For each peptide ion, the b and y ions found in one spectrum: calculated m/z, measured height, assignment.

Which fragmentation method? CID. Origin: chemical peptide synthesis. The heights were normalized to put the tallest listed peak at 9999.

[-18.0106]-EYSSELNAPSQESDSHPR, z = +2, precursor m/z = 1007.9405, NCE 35
362.135 <200> b3
409.231 <200> y3
449.167 <100> b4
496.263 <1100> y4
521.731 <100> y9²⁺
570.257 <200> y10²⁺
578.209 <800> b5
605.776 <100> y11²⁺
611.290 <200> y5
662.797 <200> y12²⁺
691.293 <600> b6
698.322 <1100> y6
719.339 <900> y13²⁺
783.861 <300> y14²⁺
805.336 <400> b7
827.364 <1200> y7
870.893 <300> y16²⁺
876.373 <5297> b8
955.423 <400> y8
973.426 <100> b9
1042.455 <600> y9
1139.508 <9999> y10
1210.545 <2800> y11
1317.559 <200> b12
1324.588 <1899> y12
1437.672 <300> y13
1743.709 <800> b16
1840.762 <100> b17

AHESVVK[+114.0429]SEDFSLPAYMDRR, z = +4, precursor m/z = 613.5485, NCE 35
175.119 <100> y1
209.103 <1300> b2
213.093 <200> b4²⁺
262.627 <300> b5²⁺
271.134 <400> y6³⁺
289.147 <100> y4²⁺
303.485 <500> y7³⁺
312.161 <300> b6²⁺
318.166 <100> b8³⁺
331.220 <1400> y2
338.146 <1000> b3
341.180 <100> y8³⁺
361.181 <200> b9³⁺
370.679 <200> y5²⁺
399.523 <300> b10³⁺
406.198 <300> y6²⁺
419.213 <700> y10³⁺
425.178 <1100> b4
433.230 <2300> b7²⁺
446.247 <500> y3
448.546 <300> b11³⁺
454.724 <1400> y7²⁺
457.556 <500> y11³⁺
476.746 <800> b8²⁺
477.556 <800> b12³⁺
500.570 <1000> y12³⁺
511.266 <1300> y8²⁺
515.251 <700> b13³⁺
524.246 <3300> b5
529.580 <800> y13³⁺
541.267 <1700> b9²⁺
547.602 <1300> b14³⁺
554.782 <3701> y9²⁺
571.281 <500> b15³⁺
577.287 <900> y4
598.781 <4299> b10²⁺
623.315 <4099> b6
625.635 <600> b16³⁺
628.316 <6699> y10²⁺
643.316 <3798> y15³⁺
669.316 <600> b17³⁺
672.315 <400> b11²⁺
676.339 <900> y16³⁺
685.830 <5698> y11²⁺
705.349 <1899> y17³⁺
707.658 <400> b18³⁺
715.831 <1000> b12²⁺
740.351 <600> y5
748.364 <4399> y18³⁺
750.351 <3701> y12²⁺
759.692 <600> b19³⁺
772.373 <800> b13²⁺
793.867 <9999> y13²⁺
811.388 <800> y6
820.899 <800> b14²⁺
856.418 <500> b15²⁺
865.453 <600> b7
908.441 <300> y7
914.936 <1899> y14²⁺
937.950 <200> b16²⁺
952.485 <200> b8
964.470 <500> y15²⁺
1003.470 <200> b17²⁺
1014.004 <100> y16²⁺
1057.520 <100> y17²⁺
1060.983 <600> b18²⁺
1081.527 <200> b9

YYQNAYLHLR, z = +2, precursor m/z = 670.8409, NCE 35
288.203 <1794> y2
327.134 <2435> b2
351.208 <128> y5²⁺
386.727 <769> y6²⁺
425.262 <5898> y3
443.748 <513> y7²⁺
455.193 <1666> b3
507.778 <5639> y8²⁺
527.243 <384> b8²⁺
538.346 <6152> y4
569.235 <1025> b4
583.785 <769> b9²⁺
589.309 <5771> y9²⁺
640.273 <3718> b5
701.409 <9999> y5
772.446 <5771> y6
803.336 <769> b6
886.489 <6796> y7
916.420 <769> b7
1014.548 <3462> y8
1053.479 <1025> b8
1166.563 <1538> b9
1177.611 <256> y9

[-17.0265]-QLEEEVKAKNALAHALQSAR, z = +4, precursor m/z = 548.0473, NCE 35
175.119 <600> y1
225.123 <1500> b2
231.127 <200> y4²⁺
246.156 <300> y2
261.480 <100> y7³⁺
285.159 <100> y8³⁺
287.669 <200> y5²⁺
322.854 <200> y9³⁺
323.188 <400> y6²⁺
333.188 <1999> y3
346.533 <100> y10³⁺
354.166 <1899> b3
384.548 <600> y11³⁺
391.717 <3401> y7²⁺
420.211 <100> b7²⁺
427.236 <3300> y8²⁺
446.242 <300> b12³⁺
450.925 <1999> y13³⁺
455.729 <3200> b8²⁺
461.247 <7299> y4
469.921 <400> b13³⁺
483.209 <2600> b4
483.778 <3798> y9²⁺
493.623 <6401> y14³⁺
519.296 <4899> y10²⁺
526.646 <9999> y15³⁺
539.286 <2099> b15³⁺
569.660 <8500> y16³⁺
574.331 <7797> y5
576.318 <5200> y11²⁺
576.981 <7900> b16³⁺
612.251 <7699> b5
619.667 <1300> b17³⁺
640.365 <1300> y12²⁺
645.368 <7997> y6
648.678 <400> b18³⁺
655.689 <2900> y18³⁺
668.859 <600> b12²⁺
672.357 <300> b19³⁺
675.884 <1600> y13²⁺
693.383 <600> y19³⁺
704.378 <1600> b13²⁺
711.320 <1100> b6
739.931 <900> y14²⁺
772.907 <5698> b14²⁺
782.427 <1400> y7
789.465 <300> y15²⁺
808.426 <2300> b15²⁺
853.464 <1200> y8
864.968 <600> b16²⁺
910.452 <1100> b8
928.997 <100> b17²⁺
966.548 <200> y9
1037.585 <400> y10
1038.547 <900> b9
1039.571 <500> y19²⁺

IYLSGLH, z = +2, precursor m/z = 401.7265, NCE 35
156.077 <200> y1
277.155 <4799> b2
326.182 <400> y3
345.184 <200> y6²⁺
390.239 <900> b3
413.214 <1600> y4
477.271 <200> b4
526.298 <9999> y5
689.362 <900> y6

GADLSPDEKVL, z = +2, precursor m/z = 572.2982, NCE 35
231.170 <460> y2
244.093 <690> b3
357.177 <1265> b4
359.265 <460> y3
394.213 <230> y7²⁺
444.209 <3908> b5
450.755 <115> y8²⁺
457.217 <1494> b9²⁺
488.308 <345> y4
506.751 <9999> b10²⁺
508.269 <920> y9²⁺
541.262 <575> b6
543.787 <1149> y10²⁺
603.335 <345> y5
656.289 <345> b7
700.388 <6552> y6
785.331 <690> b8
787.420 <4367> y7
900.504 <345> y8
913.426 <4482> b9
1012.495 <7699> b10
1015.531 <230> y9

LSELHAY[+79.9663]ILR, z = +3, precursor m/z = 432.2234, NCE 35
201.123 <500> b2
326.177 <100> b6²⁺
358.181 <400> y5²⁺
401.287 <100> y3
426.710 <600> y6²⁺
483.252 <1100> y7²⁺
547.773 <2199> y8²⁺
591.289 <9999> y9²⁺
715.354 <200> y5

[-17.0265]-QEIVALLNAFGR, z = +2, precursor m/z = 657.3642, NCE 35
232.140 <800> y2
241.082 <200> b2
339.190 <200> y6²⁺
354.166 <1100> b3
379.209 <1899> y3
431.251 <500> y8²⁺
450.246 <1800> y4
453.234 <2700> b4
480.785 <400> y9²⁺
524.271 <4399> b5
537.327 <500> y10²⁺
564.289 <4099> y5
601.848 <9999> y11²⁺
637.356 <6899> b6
677.373 <7797> y6
750.440 <2700> b7
790.457 <2600> y7
861.494 <3401> y8
864.483 <2300> b8
935.520 <2900> b9
960.562 <200> y9
1073.647 <100> y10
1082.588 <2300> b10
1139.609 <200> b11

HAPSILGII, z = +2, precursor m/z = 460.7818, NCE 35
302.207 <300> y3
338.692 <400> b7²⁺
395.235 <9999> b8²⁺
415.292 <100> y4
506.272 <200> b5
619.356 <600> b6
676.378 <1600> b7
789.462 <1200> b8